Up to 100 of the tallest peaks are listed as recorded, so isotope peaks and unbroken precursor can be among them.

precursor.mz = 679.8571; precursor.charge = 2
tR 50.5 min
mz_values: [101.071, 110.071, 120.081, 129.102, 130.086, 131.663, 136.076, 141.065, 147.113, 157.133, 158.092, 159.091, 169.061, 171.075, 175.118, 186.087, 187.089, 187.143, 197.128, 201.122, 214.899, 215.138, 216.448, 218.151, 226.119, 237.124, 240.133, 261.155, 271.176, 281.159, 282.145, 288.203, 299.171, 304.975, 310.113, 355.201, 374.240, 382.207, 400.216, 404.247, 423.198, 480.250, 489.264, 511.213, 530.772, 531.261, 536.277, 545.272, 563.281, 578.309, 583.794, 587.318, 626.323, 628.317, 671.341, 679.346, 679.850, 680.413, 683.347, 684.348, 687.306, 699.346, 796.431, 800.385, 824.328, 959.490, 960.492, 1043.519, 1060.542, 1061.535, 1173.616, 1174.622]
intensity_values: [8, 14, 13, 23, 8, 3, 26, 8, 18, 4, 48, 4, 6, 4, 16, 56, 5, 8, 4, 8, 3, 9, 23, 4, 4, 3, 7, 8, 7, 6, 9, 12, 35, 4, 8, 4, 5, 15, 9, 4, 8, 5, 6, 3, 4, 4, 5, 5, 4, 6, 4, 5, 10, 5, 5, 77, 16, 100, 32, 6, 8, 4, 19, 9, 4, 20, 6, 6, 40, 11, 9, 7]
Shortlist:
1. NALTYIGHDINK	almost certain
Modifications: none
Formula: C60H95N17O19
Calculated mass: 1357.6990 Da
Error: +0.5 ppm
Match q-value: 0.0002
Order taken from the database: N1-A2
Fragment matches:
b2 186.087
a2 158.092
y9 1060.542
b3 299.171
y6 683.347
imm(Y) 136.076
y1-H2O 129.102
y8 959.490
y7 796.431
y1 147.113
b4-H2O 382.207
imm(H) 110.071
y5 626.323
b3-NH3 282.145
int LT 215.138
y10 1173.616
b4 400.216
y2 261.155
int LT-CO 187.143
int GHD 310.113
y1-NH3 130.086
int IGHD 423.198
a3 271.176
y10 iso1 1174.622
y6 iso1 684.348
b2-NH3 169.061
y4 489.264
y8 iso1 960.492
y9-NH3 1043.519
y10-H2O^2+ 578.309
b3-H2O 281.159
b5-H2O 545.272
y3 374.240
y10^2+ 587.318
p-NH3^2+ 671.341
b2 iso1 187.089
y8^2+ 480.250
y9^2+ 530.772
b5 563.281
int LT-H2O 197.128

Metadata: Enzyme used for proteolysis: trypsin. For these measurements the instrument was Q Exactive HF-X and fragmentation was done by HCD.